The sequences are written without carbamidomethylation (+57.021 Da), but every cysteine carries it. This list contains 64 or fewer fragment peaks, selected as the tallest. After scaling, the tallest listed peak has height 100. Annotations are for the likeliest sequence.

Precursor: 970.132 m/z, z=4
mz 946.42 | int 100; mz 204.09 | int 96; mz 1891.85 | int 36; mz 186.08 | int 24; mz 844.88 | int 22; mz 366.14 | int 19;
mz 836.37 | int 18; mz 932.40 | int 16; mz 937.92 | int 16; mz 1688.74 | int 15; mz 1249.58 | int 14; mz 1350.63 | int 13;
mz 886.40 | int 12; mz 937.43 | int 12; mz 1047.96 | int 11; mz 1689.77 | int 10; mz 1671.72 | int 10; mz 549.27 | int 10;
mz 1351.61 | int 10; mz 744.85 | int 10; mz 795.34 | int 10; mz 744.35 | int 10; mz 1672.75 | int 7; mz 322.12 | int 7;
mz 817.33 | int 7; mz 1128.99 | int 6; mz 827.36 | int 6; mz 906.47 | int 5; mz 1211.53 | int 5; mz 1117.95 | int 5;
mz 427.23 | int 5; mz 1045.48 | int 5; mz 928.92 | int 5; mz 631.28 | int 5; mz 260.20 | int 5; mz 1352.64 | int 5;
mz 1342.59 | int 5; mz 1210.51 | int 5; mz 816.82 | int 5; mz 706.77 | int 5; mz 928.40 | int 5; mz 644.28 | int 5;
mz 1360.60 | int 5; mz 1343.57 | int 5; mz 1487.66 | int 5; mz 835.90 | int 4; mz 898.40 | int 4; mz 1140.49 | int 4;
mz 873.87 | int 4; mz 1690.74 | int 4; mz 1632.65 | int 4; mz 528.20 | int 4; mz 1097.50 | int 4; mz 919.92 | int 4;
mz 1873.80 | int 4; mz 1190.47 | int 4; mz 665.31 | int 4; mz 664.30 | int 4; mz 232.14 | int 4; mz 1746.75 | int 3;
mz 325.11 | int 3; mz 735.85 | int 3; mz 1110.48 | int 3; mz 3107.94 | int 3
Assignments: 260.20 y2 +IK; 549.27 y4 +CE; 664.30 y5 +D; 795.34 y6 +M; 932.40 y7 +H; 1045.48 y8 +L; 1249.58 y10 +GF; 1350.63 y11 +T; 1487.66 y12 +H; 744.35 y12(2+); 644.28 b6; 1140.49 b10; 322.12 b3-NH3; 706.77 b12-NH3(2+); 186.08 ox HexNAc-H2O; 204.09 ox HexNAc; 366.14 ox HexHexNAc; 528.20 ox Hex2HexNAc; 631.28 Y1(3+); 844.88 Y0(2+); 946.42 Y1(2+); 1047.96 Y2(2+); 1128.99 Y3(2+); 1688.74 Y0; 1891.85 Y1; 744.85 y12(2+) 13C
Hits: {"SN(HexNAc2Hex11)HTGFLHMDCEIK": "probable"}
Mods: an N-glycan of composition HexNAc2Hex11 on N2
Chemical formula: C153H245N23O88S2
Observed mass: 3876.499 Da

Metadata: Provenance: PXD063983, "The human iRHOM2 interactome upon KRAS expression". The analysed material came from Homo sapiens. Conditions of this sample: material: cells (anti-HA immunoprecipitate); genotype: HA-iRhom2 wild type; treatment: GFP control; medium: DMEM high glucose with 10% FBS; extract: anti-HA pull-down, on-bead tryptic digest. The peptides result from digestion with trypsin. Tandem mass spectra were obtained on Q Exactive by means of HCD fragmentation.